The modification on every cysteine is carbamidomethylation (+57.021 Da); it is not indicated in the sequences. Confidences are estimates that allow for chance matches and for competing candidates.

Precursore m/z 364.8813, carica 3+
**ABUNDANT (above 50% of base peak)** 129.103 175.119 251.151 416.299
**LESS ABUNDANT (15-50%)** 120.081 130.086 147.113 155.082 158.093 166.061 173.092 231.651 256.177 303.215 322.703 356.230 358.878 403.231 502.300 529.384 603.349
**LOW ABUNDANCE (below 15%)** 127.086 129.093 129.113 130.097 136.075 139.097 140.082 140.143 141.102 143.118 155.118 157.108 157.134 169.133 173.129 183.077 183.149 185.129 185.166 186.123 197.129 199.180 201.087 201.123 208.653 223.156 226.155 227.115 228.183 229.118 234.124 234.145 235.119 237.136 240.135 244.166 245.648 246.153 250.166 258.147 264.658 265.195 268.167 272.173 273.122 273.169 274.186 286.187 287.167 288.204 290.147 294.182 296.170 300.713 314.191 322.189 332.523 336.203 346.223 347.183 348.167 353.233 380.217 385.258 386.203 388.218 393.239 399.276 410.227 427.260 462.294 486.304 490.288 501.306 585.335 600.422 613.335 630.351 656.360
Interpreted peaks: 129.113 a1, 157.108 y1-H2O, 158.093 y1-NH3, 175.119 y1, 228.183 a2, 237.136 b4-NH3^2, 245.648 b4^2, 256.177 b2, 273.122 y2-NH3, 287.167 b5-H2O^2, 290.147 y2, 296.170 b5^2, 336.203 b3-NH3, 353.233 b3, 358.878 parent-H2O^3, 386.203 y3-NH3, 393.239 b7-H2O^2, 403.231 y3, 410.227 y7-H2O^2, 462.294 a4, 490.288 b4, 502.300 y4, 585.335 y5-H2O, 603.349 y5
Possible peptides: {"RVPHTVLDR": "confident, 99%"}
Modified residues: none; Molecular formula: C47H81N17O13; Calculated monoisotopic mass: 1091.6200 Da; Bond coverage: 7 of 8; Source protein: Centrosomal protein of 70 kDa (CEP70, Q8NHQ1); Observed mass: 1091.622 Da

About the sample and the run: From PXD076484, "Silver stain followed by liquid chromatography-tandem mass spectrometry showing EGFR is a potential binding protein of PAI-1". Taxon: Homo sapiens. The sample: strain: Panc-1; material: pancreatic ductal adenocarcinoma cells; treatment: pull-down with bait Flag-PAI-1; extract: anti-Flag immunoprecipitate. The digestion used trypsin. Recorded with HCD fragmentation (instrument: Q Exactive Plus).